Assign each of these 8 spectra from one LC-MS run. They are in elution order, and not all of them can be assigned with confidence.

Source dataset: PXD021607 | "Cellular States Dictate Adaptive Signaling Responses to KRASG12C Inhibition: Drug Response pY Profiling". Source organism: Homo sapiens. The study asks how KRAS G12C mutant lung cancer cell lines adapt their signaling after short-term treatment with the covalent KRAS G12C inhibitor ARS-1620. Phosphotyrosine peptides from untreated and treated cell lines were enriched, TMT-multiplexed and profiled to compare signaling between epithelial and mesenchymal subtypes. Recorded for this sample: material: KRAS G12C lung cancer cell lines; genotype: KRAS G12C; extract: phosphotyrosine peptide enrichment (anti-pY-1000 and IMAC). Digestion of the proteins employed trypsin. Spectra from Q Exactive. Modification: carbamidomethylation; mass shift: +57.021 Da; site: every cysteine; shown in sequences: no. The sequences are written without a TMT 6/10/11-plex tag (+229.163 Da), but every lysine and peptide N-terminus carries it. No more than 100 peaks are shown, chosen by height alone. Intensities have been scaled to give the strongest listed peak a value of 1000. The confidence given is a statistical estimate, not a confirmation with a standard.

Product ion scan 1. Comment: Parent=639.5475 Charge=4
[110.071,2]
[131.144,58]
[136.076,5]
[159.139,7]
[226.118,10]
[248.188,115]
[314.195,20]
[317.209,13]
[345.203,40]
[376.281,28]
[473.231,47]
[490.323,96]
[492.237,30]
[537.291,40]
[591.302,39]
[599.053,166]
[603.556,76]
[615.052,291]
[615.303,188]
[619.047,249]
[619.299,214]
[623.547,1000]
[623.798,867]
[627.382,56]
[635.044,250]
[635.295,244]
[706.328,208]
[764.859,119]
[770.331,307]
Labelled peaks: 376.281 = y1+ | 490.323 = y2+ | 627.382 = y3+ | 314.195 = y3++ | 345.203 = b1+ | 492.237 = b2+ | 770.331 = b4+ | 591.302 = b3-CH4SO+ | 706.328 = b4-CH4SO+ | 317.209 = a1+ | 615.052 = precursor-H3PO4++++ | 623.547 = precursor-CH4SO++++ | 635.044 = precursor-H2O++++ | 635.295 = precursor-NH3++++ | 110.071 = imm(H) | 136.076 = imm(Y) | 131.144 = reporter ion | 615.303 = precursor-H3PO4++++ iso1 | 623.798 = precursor-CH4SO++++ iso1
Putative peptide: DM(ox)YDKEY(ph)Y(ph)SVHNK
Confidence: likely
Close rivals: DM(ox)YDKEYY(ph)S(ph)VHNK (unlikely); DM(ox)YDKEY(ph)YS(ph)VHNK (unlikely)

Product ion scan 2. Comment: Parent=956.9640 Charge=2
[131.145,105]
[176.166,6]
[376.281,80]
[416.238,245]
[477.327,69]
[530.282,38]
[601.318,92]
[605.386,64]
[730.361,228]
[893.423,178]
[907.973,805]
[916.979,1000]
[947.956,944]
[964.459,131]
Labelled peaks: 376.281 = y1+ | 477.327 = y2+ | 605.386 = y3+ | 416.238 = b2+ | 530.282 = b4+ | 601.318 = b5+ | 730.361 = b6+ | 893.423 = b7+ | 964.459 = b8+ | 907.973 = precursor-H3PO4++ | 947.956 = precursor-H2O++ | 131.145 = reporter ion
Putative peptide: ADGGAEYATY(ph)QTK
Confidence: probable
Close rivals: ADGGAEYAT(ph)YQTK (unlikely)
Modifications: phosphorylation on Y10
Bonds covered: 9 of 12

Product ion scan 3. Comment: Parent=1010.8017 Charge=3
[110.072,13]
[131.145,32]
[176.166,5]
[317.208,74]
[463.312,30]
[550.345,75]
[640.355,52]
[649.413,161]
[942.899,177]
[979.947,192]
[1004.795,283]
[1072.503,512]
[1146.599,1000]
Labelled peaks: 463.312 = y2+ | 550.345 = y3+ | 649.413 = y4+ | 1146.599 = y9+ | 979.947 = y15++ | 317.208 = b1+ | 640.355 = b4+ | 1072.503 = b8+ | 942.899 = b14++ | 1004.795 = precursor-H2O+++ | 110.072 = imm(H) | 131.145 = reporter ion
Putative peptide: SPPESESEPY(ph)TFSHPNNGDVSSK
Confidence: likely

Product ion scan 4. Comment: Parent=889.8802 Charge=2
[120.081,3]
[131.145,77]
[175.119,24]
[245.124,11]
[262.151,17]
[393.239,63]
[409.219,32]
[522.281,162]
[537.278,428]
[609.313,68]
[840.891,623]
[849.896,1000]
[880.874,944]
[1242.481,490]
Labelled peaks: 175.119 = y1+ | 262.151 = y2+ | 409.219 = y3+ | 537.278 = y4+ | 393.239 = b1+ | 522.281 = b2+ | 609.313 = b3+ | 1242.481 = b8+ | 245.124 = y2-NH3+ | 840.891 = precursor-H3PO4++ | 880.874 = precursor-H2O++ | 120.081 = imm(F) | 131.145 = reporter ion
Putative peptide: YESSSY(ph)TDQFSR
Confidence: likely
Close rivals: YESS(ph)SYTDQFSR (unlikely); YESSS(ph)YTDQFSR (unlikely)

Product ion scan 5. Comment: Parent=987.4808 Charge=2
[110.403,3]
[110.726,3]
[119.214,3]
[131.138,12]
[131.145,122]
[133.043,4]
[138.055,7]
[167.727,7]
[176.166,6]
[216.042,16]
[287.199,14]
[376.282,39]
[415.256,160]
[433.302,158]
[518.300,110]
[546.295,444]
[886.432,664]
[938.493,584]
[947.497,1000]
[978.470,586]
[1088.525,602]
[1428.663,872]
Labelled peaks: 376.282 = y1+ | 433.302 = y2+ | 1088.525 = y7+ | 1428.663 = y10+ | 287.199 = b1+ | 415.256 = b2+ | 546.295 = b3+ | 886.432 = b6+ | 518.300 = a3+ | 938.493 = precursor-H3PO4++ | 978.470 = precursor-H2O++ | 216.042 = imm(Y(ph)) | 131.138 = reporter ion | 131.145 = reporter ion
Putative peptide: GQMPENPY(ph)SEVGK
Confidence: probable
Modifications: phosphorylation on Y8
Bonds covered: 6 of 12
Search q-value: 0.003

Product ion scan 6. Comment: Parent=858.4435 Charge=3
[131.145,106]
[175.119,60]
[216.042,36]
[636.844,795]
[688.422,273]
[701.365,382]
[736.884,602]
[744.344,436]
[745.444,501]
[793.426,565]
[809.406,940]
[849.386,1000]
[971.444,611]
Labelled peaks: 688.422 = y4+ | 745.444 = y5+ | 636.844 = b9++ | 701.365 = b10++ | 736.884 = b11++ | 793.426 = b12++ | 971.444 = y6-NH3+ | 216.042 = imm(Y(ph)) | 131.145 = reporter ion
Putative peptide: TFLRPSPEDEAIY(ph)GPNTK
Confidence: probable
Modifications: phosphorylation on Y13
Bonds covered: 6 of 17
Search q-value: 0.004

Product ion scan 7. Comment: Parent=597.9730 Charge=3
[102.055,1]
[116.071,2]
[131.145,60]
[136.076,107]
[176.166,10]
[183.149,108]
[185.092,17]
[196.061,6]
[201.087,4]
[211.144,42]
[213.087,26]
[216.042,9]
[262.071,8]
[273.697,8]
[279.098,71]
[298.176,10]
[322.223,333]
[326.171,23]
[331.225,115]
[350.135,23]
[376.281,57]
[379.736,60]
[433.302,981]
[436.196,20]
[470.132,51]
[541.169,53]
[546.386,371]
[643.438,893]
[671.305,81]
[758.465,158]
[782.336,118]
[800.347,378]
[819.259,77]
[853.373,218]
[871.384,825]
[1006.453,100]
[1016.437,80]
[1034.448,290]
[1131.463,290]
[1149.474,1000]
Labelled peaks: 376.281 = y1+ | 433.302 = y2+ | 546.386 = y3+ | 273.697 = y3++ | 643.438 = y4+ | 322.223 = y4++ | 758.465 = y5+ | 379.736 = y5++ | 671.305 = b3+ | 800.347 = b4+ | 871.384 = b5+ | 1034.448 = b6+ | 1149.474 = b7+ | 782.336 = b4-H2O+ | 853.373 = b5-H2O+ | 1016.437 = b6-H2O+ | 1131.463 = b7-H2O+ | 1006.453 = a6+ | 183.149 = int. PI-CO | 185.092 = int. DP-CO | 201.087 = int. EA | 211.144 = int. PI | 213.087 = int. DP | 279.098 = int. YD | 326.171 = int. DPI | 350.135 = int. AYD | 470.132 = int. PY(ph)E | 541.169 = int. PY(ph)EA | 819.259 = int. PY(ph)EAYD | 102.055 = imm(E) | 136.076 = imm(Y) | 216.042 = imm(Y(ph)) | 131.145 = reporter ion
Putative peptide: TPY(ph)EAYDPIGK
Confidence: confident
Modifications: phosphorylation on Y3
Bonds covered: 8 of 10

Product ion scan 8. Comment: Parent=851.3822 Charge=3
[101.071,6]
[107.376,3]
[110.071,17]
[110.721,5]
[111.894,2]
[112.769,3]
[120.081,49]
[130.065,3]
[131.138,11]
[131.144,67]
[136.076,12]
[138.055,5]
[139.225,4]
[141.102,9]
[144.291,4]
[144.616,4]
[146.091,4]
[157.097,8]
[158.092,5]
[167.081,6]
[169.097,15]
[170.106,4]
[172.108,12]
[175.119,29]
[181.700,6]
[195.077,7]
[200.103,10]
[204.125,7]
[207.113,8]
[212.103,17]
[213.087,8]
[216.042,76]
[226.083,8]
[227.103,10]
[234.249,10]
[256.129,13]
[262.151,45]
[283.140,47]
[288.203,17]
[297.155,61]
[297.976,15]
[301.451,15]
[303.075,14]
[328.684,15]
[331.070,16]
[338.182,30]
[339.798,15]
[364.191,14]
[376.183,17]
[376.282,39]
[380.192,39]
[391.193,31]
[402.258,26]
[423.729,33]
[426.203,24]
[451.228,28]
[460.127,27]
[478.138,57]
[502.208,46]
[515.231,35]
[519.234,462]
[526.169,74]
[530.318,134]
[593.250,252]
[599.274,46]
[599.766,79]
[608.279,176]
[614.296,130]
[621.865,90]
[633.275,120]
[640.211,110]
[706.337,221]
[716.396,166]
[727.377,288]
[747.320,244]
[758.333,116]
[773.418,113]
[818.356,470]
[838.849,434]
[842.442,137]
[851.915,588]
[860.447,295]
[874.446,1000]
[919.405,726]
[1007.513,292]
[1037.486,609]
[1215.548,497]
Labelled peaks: 175.119 = y1+ | 262.151 = y2+ | 519.234 = y4+ | 633.275 = y5+ | 747.320 = y6+ | 818.356 = y7+ | 919.405 = y8+ | 1215.548 = y11+ | 608.279 = y11++ | 402.258 = b2+ | 530.318 = b3+ | 716.396 = b4+ | 773.418 = b5+ | 860.447 = b6+ | 1007.513 = b7+ | 158.092 = y1-NH3+ | 502.208 = y4-NH3+ | 515.231 = y9-H2O++ | 599.274 = y11-H2O++ | 599.766 = y11-NH3++ | 842.442 = b6-H2O+ | 141.102 = int. PA-CO | 169.097 = int. PA | 172.108 = int. AQ-CO | 200.103 = int. AQ | 212.103 = int. NP | 297.155 = int. PAQ | 303.075 = int. YS(ph)-CO | 331.070 = int. YS(ph) | 460.127 = int. FYS(ph)-H2O | 478.138 = int. FYS(ph) | 101.071 = imm(Q) | 120.081 = imm(F) | 136.076 = imm(Y) | 131.138 = reporter ion | 131.144 = reporter ion
Putative peptide: ATQWGSFYS(ph)PAQTANNPCSR
Confidence: likely
Close rivals: ATQWGSFY(ph)SPAQTANNPCSR (unlikely)